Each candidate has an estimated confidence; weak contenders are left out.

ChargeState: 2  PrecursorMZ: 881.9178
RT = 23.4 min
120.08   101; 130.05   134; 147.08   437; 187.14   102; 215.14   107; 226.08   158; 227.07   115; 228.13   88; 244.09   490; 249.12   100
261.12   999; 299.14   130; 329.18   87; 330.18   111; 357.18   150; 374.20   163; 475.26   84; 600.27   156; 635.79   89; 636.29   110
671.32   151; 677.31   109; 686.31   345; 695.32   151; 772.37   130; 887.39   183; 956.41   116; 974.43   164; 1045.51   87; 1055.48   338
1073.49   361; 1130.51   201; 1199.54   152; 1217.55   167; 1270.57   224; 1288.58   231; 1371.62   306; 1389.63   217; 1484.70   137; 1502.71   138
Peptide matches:
#1 FTVEGHTDSVGSATLNQ	almost certain, 99%
Theoretical neutral mass: 1761.8170 Da
Cleavages seen: 12 of 16
Source protein: OmpA/MotB domain protein (Celly_1243, F0RGP2)
Residues: 380-396
Protein's organism: Cellulophaga lytica
Measured neutral mass: 1761.821 Da
Termini: one end was not made by the enzyme
Order not fixed by the main ion series: F1-T2, V3-H6
Peak identities:
120.08 → immonium F
130.05 → y1-NH3
147.08 → y1
187.14 → int TL-CO
215.14 → int TL
228.13 → int LN
244.09 → y2-NH3
249.12 → b2
261.12 → y2
329.18 → int TLN
330.18 → b3-H2O
357.18 → y3-NH3
374.20 → y3
475.26 → y4
600.27 → b12-H2O(2+)
635.79 → b13-H2O(2+)
636.29 → b13-H2O(2+) M+1
671.32 → b6
686.31 → b14-H2O(2+)
695.32 → b14(2+)
772.37 → b7
887.39 → b8
956.41 → b9-H2O
974.43 → b9
1055.48 → b10-H2O
1073.49 → b10
1130.51 → b11
1199.54 → b12-H2O
1217.55 → b12
1270.57 → b13-H2O
1288.58 → b13
1371.62 → b14-H2O
1389.63 → b14
1484.70 → b15-H2O
1502.71 → b15

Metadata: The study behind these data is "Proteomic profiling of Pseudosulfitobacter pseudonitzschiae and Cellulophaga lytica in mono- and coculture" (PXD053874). Organisms in this study: Cellulophaga lytica and Pseudosulfitobacter pseudonitzschiae. Sample conditions: material: cells from agar colonies; medium: RMAR agar (1.2% agar). The digestion used trypsin. Measured on Orbitrap Exploris 480 (HCD).